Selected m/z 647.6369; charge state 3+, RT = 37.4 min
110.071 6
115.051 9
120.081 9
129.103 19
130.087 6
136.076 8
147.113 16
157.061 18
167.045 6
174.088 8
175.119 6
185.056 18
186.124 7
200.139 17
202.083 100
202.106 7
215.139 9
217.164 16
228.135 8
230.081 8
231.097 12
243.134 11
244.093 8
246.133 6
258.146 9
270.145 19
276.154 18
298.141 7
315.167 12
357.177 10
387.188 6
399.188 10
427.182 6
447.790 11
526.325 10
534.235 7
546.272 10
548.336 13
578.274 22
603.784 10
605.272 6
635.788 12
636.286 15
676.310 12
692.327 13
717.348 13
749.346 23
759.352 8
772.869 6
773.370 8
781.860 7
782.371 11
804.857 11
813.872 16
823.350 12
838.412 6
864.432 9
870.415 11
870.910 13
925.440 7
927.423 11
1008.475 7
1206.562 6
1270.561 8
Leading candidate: SNLENIDFK[Carbamidomethyl]M[Oxidation]AAEEEK
Confidence: probable, 85%
Close rivals: none
Modifications: carbamidomethylation on K9 and oxidation on M10
Taxon: Homo sapiens
Order taken from the database: none
Peak assignments: 202.083 b2, 749.346 y12(2+), 578.274 y9(2+), 129.103 y1-18, 185.056 b2-17, 276.154 y2, 200.139 int. NL-28, 813.872 y13(2+), 147.113 y1, 636.286 y10(2+)+i, 870.910 y14(2+)+i, 692.327 y11(2+), 717.348 y12-64(2+), 635.788 y10(2+), 676.310 y6, 315.167 b3, 823.350 y7, 927.423 y15(2+), 870.415 y14(2+), 243.134 int. LE, 804.857 y13-18(2+), 546.272 y9-64(2+), 357.177 int. NLE, 603.784 y10-64(2+), 258.146 y2-18, 215.139 int. LE-28, 120.081 imm. F, 1270.561 y10, 759.352 y7-64, 174.088 a2, 228.135 int. NL, 244.093 int. EN, 298.141 b3-17, 1008.475 y8, 534.235 y4, 1206.562 y10-64, 838.412 y14-64(2+), 130.087 y1-17, 427.182 b4-17, 387.188 y3-18, 605.272 y5

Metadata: The sample was obtained from Homo sapiens. The peptides result from digestion with trypsin. Instrument: Q Exactive, HCD.